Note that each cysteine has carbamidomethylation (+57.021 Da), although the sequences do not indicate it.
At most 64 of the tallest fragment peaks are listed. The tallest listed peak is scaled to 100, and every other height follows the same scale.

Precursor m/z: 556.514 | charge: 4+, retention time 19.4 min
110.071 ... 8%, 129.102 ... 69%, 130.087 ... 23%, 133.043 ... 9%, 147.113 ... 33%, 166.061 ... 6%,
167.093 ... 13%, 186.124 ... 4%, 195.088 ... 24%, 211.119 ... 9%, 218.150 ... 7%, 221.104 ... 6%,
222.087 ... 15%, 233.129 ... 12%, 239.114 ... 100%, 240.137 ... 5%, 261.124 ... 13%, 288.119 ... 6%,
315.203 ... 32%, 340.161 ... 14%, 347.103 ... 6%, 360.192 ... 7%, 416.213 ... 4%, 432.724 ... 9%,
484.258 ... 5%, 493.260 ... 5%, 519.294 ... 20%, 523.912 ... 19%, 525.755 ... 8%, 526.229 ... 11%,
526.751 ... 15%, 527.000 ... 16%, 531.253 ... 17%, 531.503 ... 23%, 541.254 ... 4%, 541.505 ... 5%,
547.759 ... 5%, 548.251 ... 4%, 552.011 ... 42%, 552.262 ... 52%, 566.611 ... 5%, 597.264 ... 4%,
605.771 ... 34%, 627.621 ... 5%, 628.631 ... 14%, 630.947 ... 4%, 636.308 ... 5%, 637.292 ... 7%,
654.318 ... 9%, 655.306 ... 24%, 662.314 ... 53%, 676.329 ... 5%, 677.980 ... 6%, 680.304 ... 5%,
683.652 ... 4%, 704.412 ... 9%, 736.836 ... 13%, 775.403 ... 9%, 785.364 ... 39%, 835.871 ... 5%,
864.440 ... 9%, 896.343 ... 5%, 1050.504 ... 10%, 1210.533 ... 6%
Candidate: THTGEKPYVCGECGKGFPAK
P(correct): 99%
Could also be: n/a
Elemental formula: C96H147N27O30S2 | Observed mass: 2222.027 Da | Residues whose order the peaks leave open: G4-E5, G11-E12, G14-K15, G16-F17
Peak labels:
110.071 ... 8% Imm-H, 129.102 ... 69% y1-H2O, 130.087 ... 23% y1-NH3, 133.043 ... 9% Imm-C(cam), 147.113 ... 33% y1, 166.061 ... 6% unassigned,
167.093 ... 13% unassigned, 186.124 ... 4% int(GK), 195.088 ... 24% unassigned, 211.119 ... 9% a2, 218.150 ... 7% y2, 221.104 ... 6% b2-H2O,
222.087 ... 15% unassigned, 233.129 ... 12% int(PY-CO), 239.114 ... 100% b2, 240.137 ... 5% unassigned, 261.124 ... 13% int(PY), 288.119 ... 6% int(TGE),
315.203 ... 32% y3, 340.161 ... 14% b3, 347.103 ... 6% int(CGE), 360.192 ... 7% int(PYV), 416.213 ... 4% int(TGEK), 432.724 ... 9% y8 2+,
484.258 ... 5% unassigned, 493.260 ... 5% unassigned, 519.294 ... 20% y5, 523.912 ... 19% y14 3+, 525.755 ... 8% y10 2+, 526.229 ... 11% b5,
526.751 ... 15% unassigned, 527.000 ... 16% unassigned, 531.253 ... 17% y19 4+, 531.503 ... 23% y19 4+ iso1, 541.254 ... 4% unassigned, 541.505 ... 5% unassigned,
547.759 ... 5% unassigned, 548.251 ... 4% unassigned, 552.011 ... 42% parent-H2O 4+, 552.262 ... 52% parent-NH3 4+, 566.611 ... 5% y15 3+, 597.264 ... 4% y11-NH3 2+,
605.771 ... 34% y11 2+, 627.621 ... 5% unassigned, 628.631 ... 14% y17 3+, 630.947 ... 4% unassigned, 636.308 ... 5% b6-H2O, 637.292 ... 7% b6-NH3,
654.318 ... 9% b6, 655.306 ... 24% y12 2+, 662.314 ... 53% y18 3+, 676.329 ... 5% unassigned, 677.980 ... 6% unassigned, 680.304 ... 5% b12 2+,
683.652 ... 4% unassigned, 704.412 ... 9% y7, 736.836 ... 13% y13 2+, 775.403 ... 9% unassigned, 785.364 ... 39% y14 2+, 835.871 ... 5% unassigned,
864.440 ... 9% y8, 896.343 ... 5% unassigned, 1050.504 ... 10% y10, 1210.533 ... 6% y11

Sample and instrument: Fragment ions were generated by HCD. Origin: chemical peptide synthesis.